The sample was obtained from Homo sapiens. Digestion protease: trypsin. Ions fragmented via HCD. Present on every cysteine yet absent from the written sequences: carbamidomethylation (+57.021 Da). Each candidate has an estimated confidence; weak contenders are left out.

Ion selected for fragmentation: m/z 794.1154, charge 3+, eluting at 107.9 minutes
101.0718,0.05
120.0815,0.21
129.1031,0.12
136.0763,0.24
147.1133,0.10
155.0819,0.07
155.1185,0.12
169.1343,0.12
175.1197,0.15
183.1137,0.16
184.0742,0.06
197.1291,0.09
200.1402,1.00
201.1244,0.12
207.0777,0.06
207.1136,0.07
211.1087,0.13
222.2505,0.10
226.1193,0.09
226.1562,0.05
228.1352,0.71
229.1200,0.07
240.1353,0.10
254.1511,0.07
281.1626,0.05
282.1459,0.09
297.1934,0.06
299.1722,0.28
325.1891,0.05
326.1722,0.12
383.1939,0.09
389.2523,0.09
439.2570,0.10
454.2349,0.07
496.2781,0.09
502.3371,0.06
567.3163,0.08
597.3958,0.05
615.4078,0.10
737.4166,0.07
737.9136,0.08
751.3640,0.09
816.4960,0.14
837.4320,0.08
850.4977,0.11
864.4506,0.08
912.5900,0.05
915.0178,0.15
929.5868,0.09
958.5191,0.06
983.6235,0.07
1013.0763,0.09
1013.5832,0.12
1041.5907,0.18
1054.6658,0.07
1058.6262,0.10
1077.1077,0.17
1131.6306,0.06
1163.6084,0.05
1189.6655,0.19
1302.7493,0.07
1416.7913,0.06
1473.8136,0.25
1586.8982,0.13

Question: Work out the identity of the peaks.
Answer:
m/z 147.1133: y1
m/z 389.2523: y3
m/z 502.3371: y4
m/z 816.4960: y7
m/z 929.5868: y8
m/z 1058.6262: y9
m/z 1189.6655: y10
m/z 1302.7493: y11
m/z 1416.7913: y12
m/z 1473.8136: y13
m/z 737.4166: y13^2
m/z 1586.8982: y14
m/z 850.4977: y15^2
m/z 915.0178: y16^2
m/z 1013.0763: y18^2
m/z 1041.5907: y19^2
m/z 1077.1077: y20^2
m/z 228.1352: b2
m/z 299.1722: b3
m/z 129.1031: y1-H2O
m/z 211.1087: b2-NH3
m/z 281.1626: b3-H2O
m/z 282.1459: b3-NH3
m/z 200.1402: a2
m/z 155.0819: int. GP
m/z 169.1343: int. PV-CO
m/z 183.1137: int. IS-H2O
m/z 197.1291: int. PV
m/z 201.1244: int. IS
m/z 226.1193: int. AGP
m/z 229.1200: int. VE
m/z 254.1511: int. GPV
m/z 325.1891: int. AGPV
m/z 326.1722: int. PVE
m/z 383.1939: int. GPVE
m/z 439.2570: int. PVEI
m/z 737.9136: y13^2+i
m/z 1013.5832: y18^2+i

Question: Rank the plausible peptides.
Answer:
- NLAGPVEIIGNIMEISNLLNKK	99%